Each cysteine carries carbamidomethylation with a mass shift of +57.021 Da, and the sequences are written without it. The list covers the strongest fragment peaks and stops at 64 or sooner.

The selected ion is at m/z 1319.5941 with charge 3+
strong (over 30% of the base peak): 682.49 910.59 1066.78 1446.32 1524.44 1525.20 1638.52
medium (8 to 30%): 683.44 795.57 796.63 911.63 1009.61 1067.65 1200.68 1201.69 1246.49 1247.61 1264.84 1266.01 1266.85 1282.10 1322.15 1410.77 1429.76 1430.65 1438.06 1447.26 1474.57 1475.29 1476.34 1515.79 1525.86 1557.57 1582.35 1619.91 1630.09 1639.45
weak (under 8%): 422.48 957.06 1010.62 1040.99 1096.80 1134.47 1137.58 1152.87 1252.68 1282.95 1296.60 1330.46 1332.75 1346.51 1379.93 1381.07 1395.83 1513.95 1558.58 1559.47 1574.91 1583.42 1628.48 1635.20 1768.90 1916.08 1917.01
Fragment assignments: no ion series assigned
Proposed sequence: unassigned

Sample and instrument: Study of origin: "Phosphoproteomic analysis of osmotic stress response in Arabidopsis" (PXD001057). The sample material stems from Arabidopsis thaliana. Conditions of this sample: strain: Columbia-0; genotype: wild type; time: 10 d growth, 5 min treatment; medium: modified Murashige and Skoog liquid medium with 1% sucrose; extract: soluble fraction, phosphopeptides enriched by TiO2; fraction: SCX fraction 5. Spectra were acquired on LTQ Orbitrap. Fragment m/z values are accurate only to about 0.5.